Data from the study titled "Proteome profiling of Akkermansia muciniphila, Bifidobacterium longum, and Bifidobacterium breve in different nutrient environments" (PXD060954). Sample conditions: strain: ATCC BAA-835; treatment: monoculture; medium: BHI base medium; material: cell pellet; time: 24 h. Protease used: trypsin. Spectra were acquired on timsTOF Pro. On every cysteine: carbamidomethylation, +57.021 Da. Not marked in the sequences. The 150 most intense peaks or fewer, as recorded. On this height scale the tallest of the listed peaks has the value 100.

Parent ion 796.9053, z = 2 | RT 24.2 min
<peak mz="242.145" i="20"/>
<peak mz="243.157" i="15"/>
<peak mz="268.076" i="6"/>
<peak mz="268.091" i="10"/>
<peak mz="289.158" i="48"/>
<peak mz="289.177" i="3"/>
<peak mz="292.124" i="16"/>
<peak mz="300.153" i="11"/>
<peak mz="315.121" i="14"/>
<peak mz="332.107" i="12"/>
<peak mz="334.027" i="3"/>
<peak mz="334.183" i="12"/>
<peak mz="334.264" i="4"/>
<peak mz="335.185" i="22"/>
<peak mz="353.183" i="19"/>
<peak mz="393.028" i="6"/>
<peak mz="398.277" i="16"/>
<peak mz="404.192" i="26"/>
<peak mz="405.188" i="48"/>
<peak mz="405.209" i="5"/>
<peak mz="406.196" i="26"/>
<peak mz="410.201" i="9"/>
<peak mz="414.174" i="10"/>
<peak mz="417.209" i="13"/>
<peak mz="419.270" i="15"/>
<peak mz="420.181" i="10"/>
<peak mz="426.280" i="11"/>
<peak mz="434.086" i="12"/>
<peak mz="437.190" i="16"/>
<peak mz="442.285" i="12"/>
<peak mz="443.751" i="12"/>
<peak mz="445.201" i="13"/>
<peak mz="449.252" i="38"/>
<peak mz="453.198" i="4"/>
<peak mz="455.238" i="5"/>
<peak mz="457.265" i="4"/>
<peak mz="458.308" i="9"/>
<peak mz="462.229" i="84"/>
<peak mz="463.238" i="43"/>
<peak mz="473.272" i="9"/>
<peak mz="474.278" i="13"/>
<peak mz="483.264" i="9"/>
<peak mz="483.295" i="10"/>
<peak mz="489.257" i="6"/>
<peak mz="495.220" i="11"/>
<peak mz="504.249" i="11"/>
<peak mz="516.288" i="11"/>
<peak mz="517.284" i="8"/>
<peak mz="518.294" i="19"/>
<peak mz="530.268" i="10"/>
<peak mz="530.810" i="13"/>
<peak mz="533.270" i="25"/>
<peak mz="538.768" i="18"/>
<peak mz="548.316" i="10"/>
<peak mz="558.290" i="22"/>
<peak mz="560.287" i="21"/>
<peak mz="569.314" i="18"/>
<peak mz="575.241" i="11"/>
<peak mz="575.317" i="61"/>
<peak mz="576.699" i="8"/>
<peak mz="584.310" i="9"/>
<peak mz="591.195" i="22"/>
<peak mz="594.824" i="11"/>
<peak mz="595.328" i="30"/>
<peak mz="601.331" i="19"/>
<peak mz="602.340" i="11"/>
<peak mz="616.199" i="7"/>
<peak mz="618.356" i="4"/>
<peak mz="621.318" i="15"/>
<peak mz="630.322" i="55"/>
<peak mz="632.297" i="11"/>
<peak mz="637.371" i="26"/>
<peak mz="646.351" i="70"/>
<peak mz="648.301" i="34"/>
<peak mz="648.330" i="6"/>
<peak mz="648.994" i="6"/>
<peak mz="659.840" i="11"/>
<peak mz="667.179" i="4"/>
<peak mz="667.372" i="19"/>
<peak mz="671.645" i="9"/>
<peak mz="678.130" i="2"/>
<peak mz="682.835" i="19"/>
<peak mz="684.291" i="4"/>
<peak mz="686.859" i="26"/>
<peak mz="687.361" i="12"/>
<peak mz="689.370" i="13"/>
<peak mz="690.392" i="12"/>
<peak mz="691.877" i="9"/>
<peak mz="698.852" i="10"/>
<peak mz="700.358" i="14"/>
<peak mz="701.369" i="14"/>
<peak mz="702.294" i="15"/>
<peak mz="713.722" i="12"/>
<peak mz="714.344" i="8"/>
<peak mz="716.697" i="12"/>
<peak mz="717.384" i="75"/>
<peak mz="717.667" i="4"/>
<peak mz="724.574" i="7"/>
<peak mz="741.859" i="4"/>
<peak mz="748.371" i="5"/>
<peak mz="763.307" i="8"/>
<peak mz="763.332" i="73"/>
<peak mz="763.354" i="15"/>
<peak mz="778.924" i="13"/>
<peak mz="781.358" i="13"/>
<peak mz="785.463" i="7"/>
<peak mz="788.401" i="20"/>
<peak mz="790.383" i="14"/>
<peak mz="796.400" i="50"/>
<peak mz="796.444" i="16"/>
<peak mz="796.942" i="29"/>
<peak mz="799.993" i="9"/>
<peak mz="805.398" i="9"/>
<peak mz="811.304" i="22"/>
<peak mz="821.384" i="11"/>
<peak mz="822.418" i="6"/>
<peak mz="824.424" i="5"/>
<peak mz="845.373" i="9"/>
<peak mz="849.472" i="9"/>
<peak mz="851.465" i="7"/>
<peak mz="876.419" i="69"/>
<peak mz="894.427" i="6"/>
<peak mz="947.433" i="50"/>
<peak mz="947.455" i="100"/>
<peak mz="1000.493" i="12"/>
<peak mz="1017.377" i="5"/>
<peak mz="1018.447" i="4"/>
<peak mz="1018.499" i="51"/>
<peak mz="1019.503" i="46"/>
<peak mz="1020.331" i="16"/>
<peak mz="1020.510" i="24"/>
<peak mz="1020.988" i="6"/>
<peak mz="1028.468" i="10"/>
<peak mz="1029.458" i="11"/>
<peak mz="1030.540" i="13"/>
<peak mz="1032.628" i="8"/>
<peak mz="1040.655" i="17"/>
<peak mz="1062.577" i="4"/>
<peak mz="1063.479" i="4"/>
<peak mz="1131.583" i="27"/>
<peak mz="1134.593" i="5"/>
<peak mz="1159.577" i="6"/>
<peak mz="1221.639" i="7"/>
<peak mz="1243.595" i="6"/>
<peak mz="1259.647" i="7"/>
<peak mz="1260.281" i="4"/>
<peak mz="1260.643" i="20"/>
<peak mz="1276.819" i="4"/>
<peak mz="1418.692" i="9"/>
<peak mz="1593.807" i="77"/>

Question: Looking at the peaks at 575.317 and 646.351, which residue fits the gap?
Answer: The two peaks differ by 71.034; this matches alanine (A), residue mass 71.037.

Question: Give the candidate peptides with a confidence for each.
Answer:
#1 GYLQIAALDMLDNR (probable, 95%)

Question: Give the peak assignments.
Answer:
m/z 289.158: y2
m/z 300.153: internal ALD
m/z 404.192: y3
m/z 405.209: internal YLQ
m/z 445.201: b4-17
m/z 462.229: b4
m/z 518.294: internal YLQI
m/z 558.290: b5-17
m/z 575.317: b5
m/z 618.356: a6
m/z 621.318: y11-18^2+
m/z 630.322: y11^2+
m/z 646.351: b6
m/z 648.301: y5
m/z 686.859: y12^2+
m/z 687.361: y12^2+ M+1
m/z 700.358: b7-17
m/z 717.384: b7
m/z 763.332: y6
m/z 788.401: parent-17^2+
m/z 876.419: y7
m/z 947.455: y8
m/z 1000.493: y9-18
m/z 1018.499: y9
m/z 1019.503: y9 M+1
m/z 1020.510: y9 M+2
m/z 1131.583: y10
m/z 1259.647: y11
m/z 1418.692: b13

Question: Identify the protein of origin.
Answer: YD repeat protein (Amuc_0983, B2UQS7), residues 1607 to 1620; the same sequence is also encoded elsewhere (other genes: 1).

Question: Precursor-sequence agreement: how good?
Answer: The m/z calculates to 796.9087, so the error is -4.3 ppm.